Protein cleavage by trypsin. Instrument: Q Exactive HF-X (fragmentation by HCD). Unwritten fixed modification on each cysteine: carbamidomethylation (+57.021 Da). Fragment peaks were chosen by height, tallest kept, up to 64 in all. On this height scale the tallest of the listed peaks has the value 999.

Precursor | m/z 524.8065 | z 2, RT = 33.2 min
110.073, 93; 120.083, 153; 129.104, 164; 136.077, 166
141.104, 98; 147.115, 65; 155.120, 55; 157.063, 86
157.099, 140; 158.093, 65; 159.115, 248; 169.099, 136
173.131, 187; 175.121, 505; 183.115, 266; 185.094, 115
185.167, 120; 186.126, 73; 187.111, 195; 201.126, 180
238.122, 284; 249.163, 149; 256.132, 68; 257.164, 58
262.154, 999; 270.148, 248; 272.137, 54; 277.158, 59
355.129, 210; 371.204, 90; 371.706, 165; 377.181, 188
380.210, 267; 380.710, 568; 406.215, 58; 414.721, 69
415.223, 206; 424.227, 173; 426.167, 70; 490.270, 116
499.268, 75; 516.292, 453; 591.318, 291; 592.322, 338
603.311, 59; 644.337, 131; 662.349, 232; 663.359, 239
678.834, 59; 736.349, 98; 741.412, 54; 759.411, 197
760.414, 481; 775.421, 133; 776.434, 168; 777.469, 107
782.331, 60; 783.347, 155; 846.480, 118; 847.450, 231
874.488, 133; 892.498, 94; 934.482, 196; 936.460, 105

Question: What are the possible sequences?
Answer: RDVQYLVR
Match probability: 0.99

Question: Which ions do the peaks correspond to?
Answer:
175.12 y1
516.29 precursor-NH3++
136.08 imm(Y)
874.49 b7
775.42 b6
777.47 y6
892.50 y7
371.20 b3
499.27 b4
158.09 y1-NH3
257.16 y2-NH3
272.14 b2

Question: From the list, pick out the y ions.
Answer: y1, y6 and y7.